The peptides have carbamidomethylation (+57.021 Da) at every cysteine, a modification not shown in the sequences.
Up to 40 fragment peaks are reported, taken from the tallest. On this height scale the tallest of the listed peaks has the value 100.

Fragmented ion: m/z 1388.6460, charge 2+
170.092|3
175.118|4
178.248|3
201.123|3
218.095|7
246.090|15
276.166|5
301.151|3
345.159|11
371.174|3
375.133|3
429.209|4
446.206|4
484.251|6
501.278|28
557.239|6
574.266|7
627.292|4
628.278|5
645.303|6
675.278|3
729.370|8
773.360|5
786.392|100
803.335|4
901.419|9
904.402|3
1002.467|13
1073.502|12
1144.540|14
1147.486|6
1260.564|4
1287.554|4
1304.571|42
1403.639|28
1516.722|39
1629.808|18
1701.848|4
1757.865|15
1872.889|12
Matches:
#1 NMVTGAAQMDGAILVCAATDGPMPQTR | 99%
Elemental formula: C113H190N34O39S4
Error: -1.4 ppm
Matched intensity: 95%
Bonds covered: 21 of 26
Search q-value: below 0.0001
Source protein: Elongation factor Tu (tuf, A0A2G9IHV0)
Location: 93-119
Protein's organism: Prevotella intermedia
Measured neutral mass: 2775.277 Da
Stretches of unproven order: N1-M2, G5-A6, G11-A12, P22-M23, P24-Q25
Matched peaks: 175.118 y1, 201.123 VT internal, 218.095 a2, 246.090 b2, 276.166 y2, 301.151 TGAA internal, 345.159 b3, 375.133 QMD internal, 446.206 b4, 484.251 y4-NH3, 501.278 y4, 557.239 b6-NH3, 574.266 b6, 627.292 b7-H2O, 628.278 b7-NH3, 645.303 b7, 729.370 y6, 773.360 b8, 786.392 y7, 901.419 y8, 904.402 b9, 1002.467 y9, 1073.502 y10, 1144.540 y11, 1147.486 b12, 1260.564 b13, 1287.554 y12-NH3, 1304.571 y12, 1403.639 y13, 1516.722 y14, 1629.808 y15, 1757.865 y17, 1872.889 y18

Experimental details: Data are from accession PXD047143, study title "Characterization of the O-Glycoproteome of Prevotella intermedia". The origin of the sample is Prevotella intermedia ATCC 25611 = DSM 20706. Protein digestion was performed with trypsin. Run on Orbitrap Fusion Lumos.